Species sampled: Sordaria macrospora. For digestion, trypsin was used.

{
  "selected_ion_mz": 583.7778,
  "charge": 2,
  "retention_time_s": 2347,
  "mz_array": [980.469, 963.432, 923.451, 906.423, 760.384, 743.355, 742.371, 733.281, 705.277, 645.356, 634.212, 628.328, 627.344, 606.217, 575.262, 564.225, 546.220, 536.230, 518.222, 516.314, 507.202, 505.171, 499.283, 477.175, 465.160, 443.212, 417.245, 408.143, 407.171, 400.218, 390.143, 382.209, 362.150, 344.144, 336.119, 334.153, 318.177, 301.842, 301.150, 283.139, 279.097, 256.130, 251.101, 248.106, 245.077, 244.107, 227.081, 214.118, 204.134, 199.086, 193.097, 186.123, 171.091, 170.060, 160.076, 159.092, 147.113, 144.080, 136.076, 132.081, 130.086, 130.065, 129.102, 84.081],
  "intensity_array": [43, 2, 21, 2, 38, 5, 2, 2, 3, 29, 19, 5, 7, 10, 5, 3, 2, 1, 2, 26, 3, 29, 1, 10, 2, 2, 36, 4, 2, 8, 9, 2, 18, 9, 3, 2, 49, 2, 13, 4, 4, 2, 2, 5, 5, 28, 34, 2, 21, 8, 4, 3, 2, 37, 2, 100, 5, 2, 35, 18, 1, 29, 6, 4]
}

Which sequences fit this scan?
1) WGYDEVVNGK (99%)

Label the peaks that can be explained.
84.08 is imm(K-NH3) | 129.10 is y1-H2O | 130.09 is y1-NH3 | 136.08 is imm(Y) | 147.11 is y1 | 159.09 is imm(W) | 186.12 is y2-H2O | 204.13 is y2 | 214.12 is internal-VN | 244.11 is b2 | 245.08 is internal-DE | 251.10 is internal-YD-CO | 279.10 is internal-YD | 301.15 is y3-NH3 | 318.18 is y3 | 336.12 is internal-GYD | 344.14 is internal-DEV | 400.22 is y4-NH3 | 407.17 is b3 | 408.14 is internal-YDE | 417.25 is y4 | 443.21 is internal-DEVV | 465.16 is internal-GYDE | 499.28 is y5-NH3 | 516.31 is y5 | 575.26 is precursor-NH3++ | 627.34 is y6-H2O | 628.33 is y6-NH3 | 645.36 is y6 | 742.37 is y7-H2O | 743.36 is y7-NH3 | 760.38 is y7 | 906.42 is y8-NH3 | 923.45 is y8 | 980.47 is y9

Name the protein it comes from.
Uncharacterized protein (SMACR_03187, A0A8S9A2G1), residues 220 to 229.

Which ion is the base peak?
m/z 159.092 is assigned as imm(W), that is, the immonium ion of tryptophan.

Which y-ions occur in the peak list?
y1, y2, y3, y4, y5, y6, y7, y8 and y9.